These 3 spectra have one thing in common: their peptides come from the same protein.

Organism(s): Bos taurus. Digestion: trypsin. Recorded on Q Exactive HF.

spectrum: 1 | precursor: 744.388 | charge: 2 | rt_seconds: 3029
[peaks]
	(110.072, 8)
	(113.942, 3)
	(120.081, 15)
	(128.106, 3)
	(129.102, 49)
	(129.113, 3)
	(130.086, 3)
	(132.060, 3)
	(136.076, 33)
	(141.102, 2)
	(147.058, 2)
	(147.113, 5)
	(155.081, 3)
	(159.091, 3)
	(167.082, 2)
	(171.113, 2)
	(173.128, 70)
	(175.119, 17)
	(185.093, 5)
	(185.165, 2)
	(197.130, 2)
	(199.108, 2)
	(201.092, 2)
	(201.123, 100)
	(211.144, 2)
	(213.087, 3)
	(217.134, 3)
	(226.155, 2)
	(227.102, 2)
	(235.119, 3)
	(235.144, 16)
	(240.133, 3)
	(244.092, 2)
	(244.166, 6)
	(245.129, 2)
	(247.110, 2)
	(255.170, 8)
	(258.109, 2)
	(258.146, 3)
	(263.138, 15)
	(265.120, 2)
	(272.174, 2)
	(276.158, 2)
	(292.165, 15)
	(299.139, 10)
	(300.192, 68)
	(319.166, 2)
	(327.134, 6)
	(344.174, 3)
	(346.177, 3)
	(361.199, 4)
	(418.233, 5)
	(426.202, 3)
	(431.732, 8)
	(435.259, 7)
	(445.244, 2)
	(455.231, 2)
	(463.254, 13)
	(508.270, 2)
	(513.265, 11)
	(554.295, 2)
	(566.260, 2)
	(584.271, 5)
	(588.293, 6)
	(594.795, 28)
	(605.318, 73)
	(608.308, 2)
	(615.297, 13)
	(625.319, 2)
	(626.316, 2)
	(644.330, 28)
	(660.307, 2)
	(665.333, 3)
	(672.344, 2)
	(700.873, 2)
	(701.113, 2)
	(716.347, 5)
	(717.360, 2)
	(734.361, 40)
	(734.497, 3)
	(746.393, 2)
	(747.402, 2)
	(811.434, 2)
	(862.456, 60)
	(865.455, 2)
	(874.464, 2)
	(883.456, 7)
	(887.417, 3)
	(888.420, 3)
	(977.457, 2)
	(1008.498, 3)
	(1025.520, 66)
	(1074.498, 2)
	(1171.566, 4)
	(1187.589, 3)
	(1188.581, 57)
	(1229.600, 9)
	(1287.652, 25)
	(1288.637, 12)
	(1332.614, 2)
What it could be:
1) SIVYYKEPFWR, near certain
Assignments:
201.123  b2
605.318  y4
173.128  a2
300.192  b3
1025.520  y7
862.456  y6
1188.581  y8
734.361  y5
136.076  immonium Y
594.795  y8^2
644.330  y9^2
1287.652  y9
175.119  y1
235.144  internal VY-CO
292.165  internal YK
263.138  internal VY
120.081  immonium F
463.254  b4
513.265  y7^2
299.139  internal YY-CO
431.732  y6^2
883.456  b7
435.259  a4
588.293  y4-NH3
327.134  internal YY
716.347  y5-H2O
584.271  internal YYKE
361.199  y2
1171.566  y8-NH3
258.146  internal KE
217.134  internal PF-CO
1008.498  y7-NH3
240.133  internal KE-H2O
344.174  y2-NH3
129.113  immonium R
426.202  internal VYY
159.091  immonium W
445.244  b4-H2O
608.308  b5-H2O
455.231  internal YYK
199.108  internal EP-CO
227.102  internal EP
626.316  b5
554.295  internal VYYK
245.129  internal PF
700.873  y10^2
508.270  y3

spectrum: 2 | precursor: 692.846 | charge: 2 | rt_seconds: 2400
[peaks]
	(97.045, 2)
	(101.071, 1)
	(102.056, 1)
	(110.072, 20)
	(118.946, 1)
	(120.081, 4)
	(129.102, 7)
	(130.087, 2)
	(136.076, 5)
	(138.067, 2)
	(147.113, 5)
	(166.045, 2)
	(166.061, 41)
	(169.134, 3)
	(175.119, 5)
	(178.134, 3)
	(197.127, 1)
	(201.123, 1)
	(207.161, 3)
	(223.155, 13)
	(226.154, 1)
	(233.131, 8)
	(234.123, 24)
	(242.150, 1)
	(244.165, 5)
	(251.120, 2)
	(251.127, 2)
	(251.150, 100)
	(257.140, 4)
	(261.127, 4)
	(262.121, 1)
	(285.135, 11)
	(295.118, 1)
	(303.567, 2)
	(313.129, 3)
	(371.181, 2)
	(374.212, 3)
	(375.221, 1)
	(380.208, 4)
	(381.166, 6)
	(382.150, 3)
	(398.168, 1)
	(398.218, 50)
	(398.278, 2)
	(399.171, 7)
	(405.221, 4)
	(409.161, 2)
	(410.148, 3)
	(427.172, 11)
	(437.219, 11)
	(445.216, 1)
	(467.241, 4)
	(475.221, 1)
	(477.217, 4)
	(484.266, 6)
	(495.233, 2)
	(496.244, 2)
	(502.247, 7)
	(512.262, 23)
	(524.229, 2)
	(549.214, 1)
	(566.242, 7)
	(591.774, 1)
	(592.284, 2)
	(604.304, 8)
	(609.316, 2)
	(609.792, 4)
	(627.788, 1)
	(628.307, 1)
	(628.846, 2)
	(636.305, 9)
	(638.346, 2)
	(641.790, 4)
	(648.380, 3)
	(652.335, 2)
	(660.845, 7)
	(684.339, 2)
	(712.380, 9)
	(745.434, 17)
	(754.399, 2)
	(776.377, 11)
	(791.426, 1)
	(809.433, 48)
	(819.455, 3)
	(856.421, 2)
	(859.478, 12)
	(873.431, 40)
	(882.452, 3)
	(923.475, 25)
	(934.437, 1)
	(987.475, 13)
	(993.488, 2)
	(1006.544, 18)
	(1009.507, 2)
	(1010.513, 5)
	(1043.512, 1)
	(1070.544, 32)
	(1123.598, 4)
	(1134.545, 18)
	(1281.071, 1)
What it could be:
1) IHFNPPLPM[+15.9949]M[+15.9949]R, near certain
Assignments:
251.150  b2
398.218  b3
809.433  y7-CH4SO
873.431  y7
1070.544  y9-CH4SO
923.475  y8-CH4SO
234.123  internal FN-CO
512.262  b4
110.072  immonium H
1134.545  y9
987.475  y8
223.155  a2
776.377  y6
285.135  internal HF
437.219  y7^2
636.305  y10^2
712.380  y6-CH4SO
604.304  y10-CH4SO^2
566.242  y4
502.247  y4-CH4SO
660.845  parent-CH4SO^2
484.266  a4
175.119  y1
405.221  y7-CH4SO^2
380.208  b3-H2O
120.081  immonium F
257.140  internal HF-CO
819.455  b7
609.316  b5
495.233  b4-NH3
684.339  parent-NH3^2
592.284  b5-NH3
262.121  internal FN
627.788  y10-NH3^2
549.214  y4-NH3

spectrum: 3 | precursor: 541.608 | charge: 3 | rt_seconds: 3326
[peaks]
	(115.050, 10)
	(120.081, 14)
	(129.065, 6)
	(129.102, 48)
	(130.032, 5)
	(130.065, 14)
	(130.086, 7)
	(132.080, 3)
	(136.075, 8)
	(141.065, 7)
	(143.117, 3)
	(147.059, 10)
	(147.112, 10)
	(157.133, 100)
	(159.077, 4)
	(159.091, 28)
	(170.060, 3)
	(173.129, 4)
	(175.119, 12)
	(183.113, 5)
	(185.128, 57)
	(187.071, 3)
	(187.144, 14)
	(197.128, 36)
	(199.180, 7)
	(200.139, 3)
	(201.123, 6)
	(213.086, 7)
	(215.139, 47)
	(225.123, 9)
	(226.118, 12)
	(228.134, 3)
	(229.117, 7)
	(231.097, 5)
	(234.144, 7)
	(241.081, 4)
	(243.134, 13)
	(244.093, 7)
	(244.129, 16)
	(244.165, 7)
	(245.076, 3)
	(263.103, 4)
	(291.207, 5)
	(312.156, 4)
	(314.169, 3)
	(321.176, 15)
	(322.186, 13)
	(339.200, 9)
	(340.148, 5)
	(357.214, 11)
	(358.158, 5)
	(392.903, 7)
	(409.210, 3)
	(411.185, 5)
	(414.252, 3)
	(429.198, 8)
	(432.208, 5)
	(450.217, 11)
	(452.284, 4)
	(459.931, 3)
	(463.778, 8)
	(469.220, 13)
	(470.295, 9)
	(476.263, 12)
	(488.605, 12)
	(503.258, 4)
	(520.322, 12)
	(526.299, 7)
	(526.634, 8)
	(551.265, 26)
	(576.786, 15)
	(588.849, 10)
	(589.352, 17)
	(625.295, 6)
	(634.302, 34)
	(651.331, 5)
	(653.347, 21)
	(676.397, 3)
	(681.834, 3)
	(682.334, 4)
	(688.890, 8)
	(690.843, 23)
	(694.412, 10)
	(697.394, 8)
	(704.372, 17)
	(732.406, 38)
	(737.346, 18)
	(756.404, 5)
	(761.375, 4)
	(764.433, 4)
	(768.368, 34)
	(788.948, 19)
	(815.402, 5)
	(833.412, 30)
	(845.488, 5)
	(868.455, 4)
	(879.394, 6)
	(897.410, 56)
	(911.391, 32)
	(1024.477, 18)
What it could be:
1) ELLDKIC[+71.0371]WTESSK, near certain
Assignments:
129.102  y1-H2O
215.139  a2
634.302  y10^2
911.391  y7
159.091  immonium W
551.265  y5
690.843  y11^2
737.346  y6
1024.477  y8
576.786  y9^2
321.176  y3
243.134  b2
450.217  y4
357.214  internal LDK
694.412  b6-H2O
147.112  y1
470.295  internal LLDK
225.123  b2-H2O
234.144  y2
130.086  y1-NH3
625.295  y10-H2O^2
432.208  y4-H2O
682.334  y11-NH3^2
868.455  b7-H2O
681.834  y11-H2O^2

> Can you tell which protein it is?
Amine oxidase [flavin-containing] B (MAOB, P56560).

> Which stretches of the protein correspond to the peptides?
ELLDKICWTESSK (150-162), IHFNPPLPMMR (272-282), SIVYYKEPFWR (297-307).

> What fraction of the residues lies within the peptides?
The coverage comes to 35 of 520 residues, or 7%.